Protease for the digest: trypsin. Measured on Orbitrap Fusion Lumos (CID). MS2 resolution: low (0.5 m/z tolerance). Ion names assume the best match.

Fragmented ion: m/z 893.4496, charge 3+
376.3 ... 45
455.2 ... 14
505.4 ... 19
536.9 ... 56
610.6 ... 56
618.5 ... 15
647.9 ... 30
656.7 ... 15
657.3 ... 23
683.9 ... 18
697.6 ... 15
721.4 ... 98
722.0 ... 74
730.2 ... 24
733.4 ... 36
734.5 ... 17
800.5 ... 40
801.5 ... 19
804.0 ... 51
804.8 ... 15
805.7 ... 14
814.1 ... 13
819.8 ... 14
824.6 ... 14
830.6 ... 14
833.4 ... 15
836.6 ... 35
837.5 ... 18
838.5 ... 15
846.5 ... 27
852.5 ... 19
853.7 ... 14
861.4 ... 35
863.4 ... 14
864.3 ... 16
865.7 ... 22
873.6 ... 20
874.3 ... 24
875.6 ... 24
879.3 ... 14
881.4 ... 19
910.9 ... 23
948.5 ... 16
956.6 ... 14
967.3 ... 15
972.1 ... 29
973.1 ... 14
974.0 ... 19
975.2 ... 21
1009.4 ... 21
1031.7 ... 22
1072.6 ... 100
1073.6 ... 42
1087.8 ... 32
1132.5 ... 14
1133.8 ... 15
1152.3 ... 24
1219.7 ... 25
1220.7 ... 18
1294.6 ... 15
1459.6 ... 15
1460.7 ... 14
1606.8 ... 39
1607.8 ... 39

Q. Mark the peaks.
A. y1+ at 376.3, y2+ at 505.4, y3+ at 618.5, y5+ at 846.5, y7+ at 1072.6, y7++ at 536.9, y8+ at 1219.7, y8++ at 610.6, y9++ at 683.9, b6+ at 1009.4, b9++ at 656.7, b10+ at 1459.6, b10++ at 730.2, b11+ at 1606.8, b11++ at 804.0, b16++ at 1087.8, b17++ at 1152.3, b5-NH3+ at 863.4, b9-H2O+ at 1294.6, b9-H2O++ at 647.9, b10-H2O++ at 721.4, y4+ or b4+ at 733.4, b12++ or a5+ at 852.5, y7+ isotope at 1073.6, y8+ isotope at 1220.7, b10+ isotope at 1460.7, b11+ isotope at 1607.8

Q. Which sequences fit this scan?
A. [+229.1629]-IM[+15.9949]QDFESDTFFPEIDLEK[+229.1629] (firm, 99%)